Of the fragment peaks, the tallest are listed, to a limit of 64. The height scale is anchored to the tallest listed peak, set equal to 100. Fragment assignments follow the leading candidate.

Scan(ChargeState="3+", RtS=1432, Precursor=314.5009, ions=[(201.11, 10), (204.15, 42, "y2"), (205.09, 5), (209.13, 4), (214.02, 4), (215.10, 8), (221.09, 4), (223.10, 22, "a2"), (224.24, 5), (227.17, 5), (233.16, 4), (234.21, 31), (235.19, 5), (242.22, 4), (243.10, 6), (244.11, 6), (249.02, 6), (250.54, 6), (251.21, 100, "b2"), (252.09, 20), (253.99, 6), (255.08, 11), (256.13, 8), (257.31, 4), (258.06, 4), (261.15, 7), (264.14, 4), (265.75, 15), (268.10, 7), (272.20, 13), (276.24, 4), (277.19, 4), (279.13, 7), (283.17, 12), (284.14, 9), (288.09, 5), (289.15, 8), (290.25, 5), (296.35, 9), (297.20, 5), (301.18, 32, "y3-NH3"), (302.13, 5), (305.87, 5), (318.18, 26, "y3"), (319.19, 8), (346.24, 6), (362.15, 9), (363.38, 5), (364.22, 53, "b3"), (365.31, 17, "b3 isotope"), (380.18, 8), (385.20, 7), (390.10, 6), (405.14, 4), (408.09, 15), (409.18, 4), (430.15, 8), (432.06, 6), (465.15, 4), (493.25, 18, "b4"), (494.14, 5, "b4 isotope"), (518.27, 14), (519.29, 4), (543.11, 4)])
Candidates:
1. LHLEMNGK - 0.98
Modifications: none
Calculated mass: 940.4800 Da
Share of listed intensity explained: 44%
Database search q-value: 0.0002
Protein match: Protein-arginine kinase (mcsB, P37570)
Protein positions: 349-356
Neutral mass: 940.481 Da

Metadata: Source species: Bacillus subtilis subsp. subtilis NCIB 3610 = ATCC 6051 = DSM 10. Sample details: strain: NCIB 3610; material: pellicle biofilm cells; time: 32 h. Cleavage enzyme: trypsin. Fragmentation used: HCD. Low-resolution MS/MS; allow 0.5 m/z on fragment masses.